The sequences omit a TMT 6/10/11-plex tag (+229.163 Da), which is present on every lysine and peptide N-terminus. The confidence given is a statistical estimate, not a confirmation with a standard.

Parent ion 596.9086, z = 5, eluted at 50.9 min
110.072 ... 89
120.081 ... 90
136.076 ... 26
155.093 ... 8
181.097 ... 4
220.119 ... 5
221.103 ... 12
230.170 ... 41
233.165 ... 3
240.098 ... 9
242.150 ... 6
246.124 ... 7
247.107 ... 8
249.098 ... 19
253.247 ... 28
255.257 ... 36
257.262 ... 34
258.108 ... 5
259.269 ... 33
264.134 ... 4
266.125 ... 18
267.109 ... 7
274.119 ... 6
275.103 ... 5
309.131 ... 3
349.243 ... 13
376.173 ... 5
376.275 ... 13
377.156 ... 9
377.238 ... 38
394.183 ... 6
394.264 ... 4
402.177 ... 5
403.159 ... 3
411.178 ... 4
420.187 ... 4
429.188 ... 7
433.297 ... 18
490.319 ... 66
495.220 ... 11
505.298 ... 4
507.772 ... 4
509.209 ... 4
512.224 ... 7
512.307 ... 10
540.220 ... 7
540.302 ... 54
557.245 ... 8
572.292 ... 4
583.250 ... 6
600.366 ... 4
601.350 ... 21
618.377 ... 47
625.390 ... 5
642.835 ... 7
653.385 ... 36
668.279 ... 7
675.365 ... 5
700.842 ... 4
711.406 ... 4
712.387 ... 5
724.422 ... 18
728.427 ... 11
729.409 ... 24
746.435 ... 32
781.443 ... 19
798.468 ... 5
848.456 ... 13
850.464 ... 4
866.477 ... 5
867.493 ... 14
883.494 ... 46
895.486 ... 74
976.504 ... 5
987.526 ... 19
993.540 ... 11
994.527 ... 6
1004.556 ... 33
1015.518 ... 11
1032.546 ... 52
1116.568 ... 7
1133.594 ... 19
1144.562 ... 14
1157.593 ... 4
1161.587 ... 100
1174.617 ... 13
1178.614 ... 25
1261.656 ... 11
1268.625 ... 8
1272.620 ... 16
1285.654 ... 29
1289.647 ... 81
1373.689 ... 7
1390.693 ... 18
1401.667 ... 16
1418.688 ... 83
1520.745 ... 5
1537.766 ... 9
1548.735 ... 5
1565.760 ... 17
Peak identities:
y1 +K 376.275
y2 +G 433.297
y3 +G 490.319
y4 +Q 618.377
y5 +Q 746.435
y6 +H 883.494
y8 +YQ 1174.617
b1 +F 377.238
b2 +Y 540.302
b3 +L 653.385
b4 +A 724.422
b5 +G 781.443
b6 +N 895.486
b7 +H 1032.546
b8 +E 1161.587
b9 +Q 1289.647
b10 +E 1418.688
b11 +F 1565.760
y4-H2O 600.366
y4-NH3 601.350
y5-NH3 729.409
y7-NH3 994.527
y8-NH3 1157.593
y9-NH3 1285.654
b7-NH3 1015.518
b7-H2O(2+) 507.772
b8-NH3 1144.562
b8-H2O(2+) 572.292
b9-NH3 1272.620
b10-NH3 1401.667
b10-H2O(2+) 700.842
b11-NH3 1548.735
a1 349.243
a2 512.307
a3 625.390
a6 867.493
a7 1004.556
a8 1133.594
a9 1261.656
a10 1390.693
a11 1537.766
EQ-H2O internal 240.098
LQ internal 242.150
HE-H2O internal 249.098
EQ internal 258.108
QH internal 266.125
HE internal 267.109
GNH internal 309.131
QHQ internal 394.183
QYQ internal 420.187
YQH internal 429.188
NHEQ internal 509.209
QYQH internal 557.245
H immonium 110.072
F immonium 120.081
Y immonium 136.076
intact tag 230.170
Best candidate: FYLAGNHEQEFLQYQHQQGGK [almost certain, 99%]
Chemical formula: C130[13C]8H200N34[15N]2O38; Calculated mass: 2979.5033 Da; Precursor error: +1.1 ppm; Matched intensity: 78%; Residues the ladder does not order: L12-Q13, Y14-Q15

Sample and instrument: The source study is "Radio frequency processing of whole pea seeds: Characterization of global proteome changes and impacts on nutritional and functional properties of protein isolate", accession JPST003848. The sample originates from Lathyrus oleraceus subsp. oleraceus. Recorded for this sample: material: seed protein isolate. The digesting enzyme was trypsin. The experiment used Q Exactive as its mass spectrometer.